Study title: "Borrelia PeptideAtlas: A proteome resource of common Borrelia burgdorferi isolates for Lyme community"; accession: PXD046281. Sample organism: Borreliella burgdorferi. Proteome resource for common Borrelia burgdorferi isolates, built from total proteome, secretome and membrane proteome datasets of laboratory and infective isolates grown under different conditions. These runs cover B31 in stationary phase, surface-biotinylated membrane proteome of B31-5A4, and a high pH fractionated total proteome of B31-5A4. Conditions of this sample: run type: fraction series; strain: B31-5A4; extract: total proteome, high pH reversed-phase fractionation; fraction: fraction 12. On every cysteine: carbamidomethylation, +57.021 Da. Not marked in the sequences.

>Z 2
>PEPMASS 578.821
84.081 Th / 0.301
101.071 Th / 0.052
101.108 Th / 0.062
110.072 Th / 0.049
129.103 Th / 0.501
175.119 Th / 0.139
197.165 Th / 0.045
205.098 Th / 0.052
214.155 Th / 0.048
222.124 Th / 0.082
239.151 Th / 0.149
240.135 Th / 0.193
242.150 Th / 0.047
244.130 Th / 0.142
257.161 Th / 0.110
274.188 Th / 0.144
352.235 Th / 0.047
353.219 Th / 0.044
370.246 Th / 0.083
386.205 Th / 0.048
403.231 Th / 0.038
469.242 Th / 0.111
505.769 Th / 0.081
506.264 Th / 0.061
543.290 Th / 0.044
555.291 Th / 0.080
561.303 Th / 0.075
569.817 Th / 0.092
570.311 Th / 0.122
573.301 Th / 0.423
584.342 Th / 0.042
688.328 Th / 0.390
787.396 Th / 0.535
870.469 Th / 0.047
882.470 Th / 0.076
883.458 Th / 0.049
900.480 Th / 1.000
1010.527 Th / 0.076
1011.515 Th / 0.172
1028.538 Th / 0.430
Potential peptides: not identified
Neutral mass: 1155.627 Da